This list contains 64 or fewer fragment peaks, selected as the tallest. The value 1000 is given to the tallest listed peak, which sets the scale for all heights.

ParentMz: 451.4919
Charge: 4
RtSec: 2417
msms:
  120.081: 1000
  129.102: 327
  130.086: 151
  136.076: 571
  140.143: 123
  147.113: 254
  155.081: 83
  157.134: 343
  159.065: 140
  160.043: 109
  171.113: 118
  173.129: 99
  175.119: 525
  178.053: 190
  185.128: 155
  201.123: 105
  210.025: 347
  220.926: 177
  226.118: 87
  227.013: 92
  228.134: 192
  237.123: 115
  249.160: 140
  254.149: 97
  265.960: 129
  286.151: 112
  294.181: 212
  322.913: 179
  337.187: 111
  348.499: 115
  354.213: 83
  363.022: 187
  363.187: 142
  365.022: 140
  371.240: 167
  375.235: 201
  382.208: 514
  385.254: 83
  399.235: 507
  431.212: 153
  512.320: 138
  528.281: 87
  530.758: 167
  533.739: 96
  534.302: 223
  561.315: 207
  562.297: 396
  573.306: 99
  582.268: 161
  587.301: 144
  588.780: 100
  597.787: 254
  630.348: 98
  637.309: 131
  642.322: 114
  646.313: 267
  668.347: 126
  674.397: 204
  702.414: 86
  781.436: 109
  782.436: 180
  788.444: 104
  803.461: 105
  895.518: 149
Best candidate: KGVNLPGAAVDLPAVSEK with a potassium ion in place of a proton (+37.956 Da); the site is not settled (low, 40%); anything else (low, 60%)
Precursor neutral mass: 1801.938 Da
Fragment annotation: 382.208 -> b4-NH3; 399.235 -> b4; 129.102 -> y1-H2O; 646.313 -> y13++; 597.787 -> y12++; 147.113 -> y1; 371.240 -> a4; 530.758 -> b11++; 130.086 -> y1-NH3; 587.301 -> b12++; 363.187 -> y3; 512.320 -> b5; 637.309 -> y13-H2O++; 588.780 -> y12-H2O++; 630.348 -> y6; 226.118 -> PGA internal

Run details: Organism of origin: Homo sapiens. Experimental condition: material: oocyte (single cell); time: metaphase II; treatment: in vivo maturation. For digestion, trypsin was used. Instrument used: Q Exactive HF. Fragmentation used: HCD.